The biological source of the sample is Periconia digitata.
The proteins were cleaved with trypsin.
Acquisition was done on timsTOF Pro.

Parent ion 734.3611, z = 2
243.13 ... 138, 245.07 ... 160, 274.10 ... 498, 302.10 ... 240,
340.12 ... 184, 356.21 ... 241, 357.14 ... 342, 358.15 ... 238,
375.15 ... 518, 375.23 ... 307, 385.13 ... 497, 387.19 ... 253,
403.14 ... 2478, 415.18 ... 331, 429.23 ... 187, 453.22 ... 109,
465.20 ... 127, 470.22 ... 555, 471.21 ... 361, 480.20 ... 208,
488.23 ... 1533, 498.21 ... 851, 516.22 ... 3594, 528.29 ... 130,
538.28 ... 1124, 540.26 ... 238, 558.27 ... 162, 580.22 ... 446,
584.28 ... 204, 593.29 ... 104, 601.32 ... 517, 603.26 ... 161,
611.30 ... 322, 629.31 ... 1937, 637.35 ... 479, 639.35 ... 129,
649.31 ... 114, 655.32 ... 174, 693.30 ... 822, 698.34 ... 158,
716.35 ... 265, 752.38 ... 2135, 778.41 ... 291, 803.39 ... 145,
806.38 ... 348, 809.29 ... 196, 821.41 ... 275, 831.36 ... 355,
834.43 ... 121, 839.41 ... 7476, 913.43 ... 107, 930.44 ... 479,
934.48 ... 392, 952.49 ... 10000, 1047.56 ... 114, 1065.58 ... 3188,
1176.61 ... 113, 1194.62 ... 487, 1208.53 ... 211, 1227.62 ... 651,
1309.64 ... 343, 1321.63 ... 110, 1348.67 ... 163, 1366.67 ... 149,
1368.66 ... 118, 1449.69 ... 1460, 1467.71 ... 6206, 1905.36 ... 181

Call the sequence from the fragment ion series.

Precursor: m/z 734.3611; charge: 2+; neutral mass: 1466.708 Da.

Beginning at water plus a proton (19.018), read the y ions from the C-terminus:
y? 375.23: +356.21 = a gap that this step does not resolve
y? 538.28: +163.05 = Y
y? 637.35: +99.07 = V
y? 752.38: +115.03 = D
y? 839.41: +87.03 = S
y? 952.49: +113.08 = L/I
y? 1065.58: +113.09 = L/I
y? 1194.62: +129.04 = E
y? 1309.64: +115.02 = D
y? 1366.67: +57.03 = G
Gap between the last y ion and the whole peptide (MH+): 101.04 = T

b fragments, read from the N-terminus, starting with one proton (1.007):
b? 274.10: +273.09 = maybe S + W; order not shown
b? 403.14: +129.04 = E
b? 516.22: +113.08 = L/I
b? 629.31: +113.09 = L/I
b? 716.35: +87.04 = S
b? 831.36: +115.01 = D
b? 930.44: +99.08 = V
b? 1208.53: +278.09 = maybe D + Y, or F + M, or M + M(+15.99); order not shown
b? 1321.63: +113.10 = L/I
Remainder from the last b ion to MH+ minus water: 128.07 = K

b 1208.53 plus y 375.23 differs from the neutral mass plus two protons by 115.04 = D

Peptide: TGDEIISDVYDLK | calculated mass: 1466.714 Da. Note that the steps do not separate L from I.

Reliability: confident, 99%
Interpreted peaks:
int EI	243.13
b3	274.10
int GDE	302.10
a4	375.15
y3	375.23
b4-H2O	385.13
b4	403.14
int GDEI	415.18
a5	488.23
b5-H2O	498.21
b5	516.22
y4	538.28
a6	601.32
b6-H2O	611.30
b6	629.31
y5	637.35
y11²⁺	655.32
b7-H2O	698.34
b7	716.35
y6	752.38
y7-H2O	821.41
b8	831.36
y7	839.41
b9	930.44
y8-H2O	934.48
y8	952.49
y9-H2O	1047.56
y9	1065.58
y10-H2O	1176.61
y10	1194.62
b11	1208.53
y11	1309.64
b12	1321.63
y12-H2O	1348.67
y12	1366.67
parent	1467.71